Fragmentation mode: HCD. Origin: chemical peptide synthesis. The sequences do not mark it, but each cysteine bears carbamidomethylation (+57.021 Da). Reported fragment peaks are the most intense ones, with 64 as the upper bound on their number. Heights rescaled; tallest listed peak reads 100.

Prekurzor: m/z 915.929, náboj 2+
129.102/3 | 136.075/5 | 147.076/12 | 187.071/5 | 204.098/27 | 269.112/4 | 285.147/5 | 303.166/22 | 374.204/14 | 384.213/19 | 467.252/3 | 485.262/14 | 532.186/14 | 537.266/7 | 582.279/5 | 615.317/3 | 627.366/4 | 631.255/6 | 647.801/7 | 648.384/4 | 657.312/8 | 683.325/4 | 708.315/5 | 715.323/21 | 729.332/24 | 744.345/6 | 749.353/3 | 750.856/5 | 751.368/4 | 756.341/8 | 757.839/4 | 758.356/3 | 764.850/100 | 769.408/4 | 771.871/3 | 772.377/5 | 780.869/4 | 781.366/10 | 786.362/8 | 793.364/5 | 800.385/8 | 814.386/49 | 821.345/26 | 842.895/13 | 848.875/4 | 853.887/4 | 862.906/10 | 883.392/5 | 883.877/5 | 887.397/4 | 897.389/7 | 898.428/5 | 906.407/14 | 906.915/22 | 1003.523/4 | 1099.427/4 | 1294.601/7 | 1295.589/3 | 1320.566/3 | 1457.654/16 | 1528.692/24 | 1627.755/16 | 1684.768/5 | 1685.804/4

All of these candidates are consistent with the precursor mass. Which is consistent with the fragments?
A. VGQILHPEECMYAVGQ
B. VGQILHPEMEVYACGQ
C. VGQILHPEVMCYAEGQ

It is A, VGQILHPEECMYAVGQ.

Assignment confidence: 99%
Fragment ions:
y1 147.076
y2 204.098
y3 303.166
y4 374.204
y5 537.266
b6 648.384
b9 1003.523
b10^2 582.279
b11 1294.601
b11^2 647.801
b12 1457.654
b12^2 729.332
b13 1528.692
b13^2 764.850
b14 1627.755
b14^2 814.386
b15 1684.768
b15^2 842.895
y2-NH3 187.071
y12-H2O^2 708.315
b13-NH3^2 756.341
a2 129.102
parent-H2O^2 906.915
immonium Y 136.075